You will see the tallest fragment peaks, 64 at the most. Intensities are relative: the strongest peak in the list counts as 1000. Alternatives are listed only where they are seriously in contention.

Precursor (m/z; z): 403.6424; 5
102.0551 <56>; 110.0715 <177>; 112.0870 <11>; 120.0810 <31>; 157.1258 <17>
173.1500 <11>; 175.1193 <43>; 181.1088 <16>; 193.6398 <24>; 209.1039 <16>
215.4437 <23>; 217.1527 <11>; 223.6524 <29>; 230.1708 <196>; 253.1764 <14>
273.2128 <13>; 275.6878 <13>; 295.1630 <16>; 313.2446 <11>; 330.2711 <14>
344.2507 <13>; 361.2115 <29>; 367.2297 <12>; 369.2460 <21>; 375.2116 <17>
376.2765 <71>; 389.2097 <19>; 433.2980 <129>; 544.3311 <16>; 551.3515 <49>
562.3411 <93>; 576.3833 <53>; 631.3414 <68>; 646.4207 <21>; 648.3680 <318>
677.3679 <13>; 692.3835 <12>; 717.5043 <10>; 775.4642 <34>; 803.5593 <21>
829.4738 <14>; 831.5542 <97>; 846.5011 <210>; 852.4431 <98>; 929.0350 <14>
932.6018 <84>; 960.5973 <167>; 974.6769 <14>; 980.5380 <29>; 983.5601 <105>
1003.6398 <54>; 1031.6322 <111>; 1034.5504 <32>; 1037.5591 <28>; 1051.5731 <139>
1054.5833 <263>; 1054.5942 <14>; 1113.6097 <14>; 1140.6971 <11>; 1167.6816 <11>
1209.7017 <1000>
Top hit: [TMT6plex]-MLK[TMT6plex]EAHAEK[TMT6plex]NR
Conf.: confident, 99%
PTMs: a TMT 6/10/11-plex tag on the N-terminus, a TMT 6/10/11-plex tag on K3 and a TMT 6/10/11-plex tag on K9
Molecular formula: C79[13C]12H155N22[15N]3O23S
Monoisotopic mass: 2013.1762 Da
Precursor mass error: -0.3 ppm
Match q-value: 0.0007
Protein's organism: Homo sapiens
Order not shown by the fragments: L2-K3, K9-N10
Labelled peaks: 846.5011 = y5+, 230.1708 = whole tag, 110.0715 = H immonium, 960.5973 = b4+, 1031.6322 = b5+, 983.5601 = y6+, 831.5542 = b3+, 932.6018 = a4+, 102.0551 = E immonium, 1003.6398 = a5+, 175.1193 = y1+, 775.4642 = y4+, 361.2115 = b1+, 646.4207 = y3+, 803.5593 = a3+, 1054.5942 = y7+, 829.4738 = y5-NH3+, 112.0870 = R-NH3 immonium

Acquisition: The sample material stems from Homo sapiens. Conditions of this sample: strain: iPSC line with NKX2-1 GFP and SFTPC tdTomato reporters; material: iPSC-derived alveolar epithelial type 2 cells; genotype: doxycycline-inducible KRAS G12D in AAVS1; extract: whole proteome; tmt mix: doxycycline vs vehicle. The protein sample was treated with trypsin for digestion. Run on Q Exactive HF-X. Charge deconvolution was applied to those fragments whose charge was readable.